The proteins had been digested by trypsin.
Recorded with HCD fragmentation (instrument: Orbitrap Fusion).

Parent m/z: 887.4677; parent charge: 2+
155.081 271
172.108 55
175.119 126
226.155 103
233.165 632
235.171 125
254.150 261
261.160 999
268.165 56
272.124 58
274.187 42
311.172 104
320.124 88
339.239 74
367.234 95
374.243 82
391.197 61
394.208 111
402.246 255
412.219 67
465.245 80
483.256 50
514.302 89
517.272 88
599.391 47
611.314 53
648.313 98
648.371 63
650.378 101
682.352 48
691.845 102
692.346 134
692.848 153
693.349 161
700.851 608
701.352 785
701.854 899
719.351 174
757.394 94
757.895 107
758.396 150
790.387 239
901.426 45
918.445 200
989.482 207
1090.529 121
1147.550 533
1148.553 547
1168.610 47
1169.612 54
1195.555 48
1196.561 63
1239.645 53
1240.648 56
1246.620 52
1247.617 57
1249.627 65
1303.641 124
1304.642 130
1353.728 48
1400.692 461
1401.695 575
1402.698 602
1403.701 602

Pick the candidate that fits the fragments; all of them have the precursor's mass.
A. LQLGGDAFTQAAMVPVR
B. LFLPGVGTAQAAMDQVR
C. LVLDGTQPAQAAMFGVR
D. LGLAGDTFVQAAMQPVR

B - LFLPGVGTAQAAMDQVR. Series b and y, matched ions: 4 for A, 18 for B, 2 for C and 3 for D.

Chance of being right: 99%
Peak identities: 175.12 [y1], 274.19 [y2], 402.25 [y3], 517.27 [y4], 648.31 [y5], 719.35 [y6], 790.39 [y7], 918.45 [y8], 989.48 [y9], 1090.53 [y10], 1147.55 [y11], 1246.62 [y12], 1303.64 [y13], 1400.69 [y14], 700.85 [y14^2+], 757.39 [y15^2+], 261.16 [b2], 374.24 [b3], 901.43 [y8-NH3], 691.85 [y14-H2O^2+], 1239.65 [b13-H2O], 1240.65 [b13-NH3], 233.17 [a2], 155.08 [int(PG)], 254.15 [int(PGV)], 268.17 [int(LPG)], 311.17 [int(PGVG)], 367.23 [int(LPGV)], 412.22 [int(PGVGT)], 483.26 [int(PGVGTA)], 692.35 [y14-H2O^2+ isotope], 692.85 [y14-H2O^2+ 2nd isotope], 693.35 [y14-H2O^2+ 3rd isotope], 701.35 [y14^2+ isotope], 701.85 [y14^2+ 2nd isotope], 757.90 [y15^2+ isotope], 758.40 [y15^2+ 2nd isotope], 1148.55 [y11 isotope], 1247.62 [y12 isotope], 1304.64 [y13 isotope], 1401.70 [y14 isotope], 1402.70 [y14 2nd isotope], 1403.70 [y14 3rd isotope]